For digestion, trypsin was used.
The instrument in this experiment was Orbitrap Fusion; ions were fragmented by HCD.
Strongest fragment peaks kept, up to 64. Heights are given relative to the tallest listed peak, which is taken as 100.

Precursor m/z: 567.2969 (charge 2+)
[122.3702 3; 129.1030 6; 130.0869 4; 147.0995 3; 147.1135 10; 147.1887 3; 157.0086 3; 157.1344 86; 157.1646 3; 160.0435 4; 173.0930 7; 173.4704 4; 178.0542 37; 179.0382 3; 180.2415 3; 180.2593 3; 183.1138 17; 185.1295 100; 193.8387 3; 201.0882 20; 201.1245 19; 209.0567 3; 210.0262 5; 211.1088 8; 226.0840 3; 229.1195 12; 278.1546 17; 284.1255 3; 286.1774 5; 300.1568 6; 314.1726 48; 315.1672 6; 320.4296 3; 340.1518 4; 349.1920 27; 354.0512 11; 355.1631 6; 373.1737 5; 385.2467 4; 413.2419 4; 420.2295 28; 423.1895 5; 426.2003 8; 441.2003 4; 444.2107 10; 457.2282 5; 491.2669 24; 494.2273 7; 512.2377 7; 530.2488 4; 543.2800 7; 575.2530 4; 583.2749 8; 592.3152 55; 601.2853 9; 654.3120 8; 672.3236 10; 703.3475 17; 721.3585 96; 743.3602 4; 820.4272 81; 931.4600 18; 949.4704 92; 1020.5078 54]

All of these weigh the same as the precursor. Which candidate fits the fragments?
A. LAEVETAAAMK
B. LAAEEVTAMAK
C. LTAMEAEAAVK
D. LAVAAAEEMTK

Best fit: A
Looking at matched b and y ions, we get 13 for A, 6 for B, 3 for C and 4 for D.

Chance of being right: 99%
Peak assignments:
y1-H2O: 129.10
y1-NH3: 130.09
y1: 147.11
a2: 157.13
int TA: 173.09
b2: 185.13
int AE: 201.09
int EV-CO: 201.12
int EV-H2O: 211.11
int EV: 229.12
y2: 278.15
a3: 286.18
int AEV: 300.16
b3: 314.17
int TAAA: 315.17
y3: 349.19
int ETAA: 373.17
a4: 385.25
b4: 413.24
y4: 420.23
y5: 491.27
y6: 592.32
y7-H2O: 703.35
y7: 721.36
y8: 820.43
y9-H2O: 931.46
y9: 949.47
y10: 1020.51